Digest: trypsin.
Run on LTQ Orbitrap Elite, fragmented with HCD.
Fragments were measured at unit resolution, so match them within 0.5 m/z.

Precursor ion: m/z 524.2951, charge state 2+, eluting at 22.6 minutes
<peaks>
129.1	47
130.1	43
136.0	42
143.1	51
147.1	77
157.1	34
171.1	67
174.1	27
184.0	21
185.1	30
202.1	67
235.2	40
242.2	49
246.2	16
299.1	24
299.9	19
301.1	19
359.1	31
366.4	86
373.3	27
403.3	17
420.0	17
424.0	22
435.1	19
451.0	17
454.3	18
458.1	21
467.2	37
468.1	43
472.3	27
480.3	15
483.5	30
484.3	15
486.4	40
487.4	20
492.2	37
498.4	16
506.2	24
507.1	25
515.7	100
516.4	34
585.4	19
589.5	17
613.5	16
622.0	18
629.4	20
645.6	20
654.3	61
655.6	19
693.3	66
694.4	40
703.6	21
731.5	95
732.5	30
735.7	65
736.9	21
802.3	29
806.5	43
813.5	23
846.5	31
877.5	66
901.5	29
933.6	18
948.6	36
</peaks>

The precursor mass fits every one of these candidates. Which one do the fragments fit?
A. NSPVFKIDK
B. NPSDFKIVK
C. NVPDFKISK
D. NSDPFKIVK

D
Ion matches (b and y): 9 for A, 10 for B, 6 for C and 14 for D.

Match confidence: 0.99
Fragment matches: 129.1 is y1-H2O, 147.1 is y1, 174.1 is a2, 184.0 is b2-H2O, 185.1 is b2-NH3, 202.1 is b2, 246.2 is y2, 299.1 is b3-H2O, 359.1 is y3, 366.4 is y6 2+, 424.0 is y7 2+, 467.2 is y8 2+, 515.7 is p-H2O 2+, 731.5 is y6, 732.5 is y6 isotope, 802.3 is b7, 846.5 is y7, 901.5 is b8, 933.6 is y8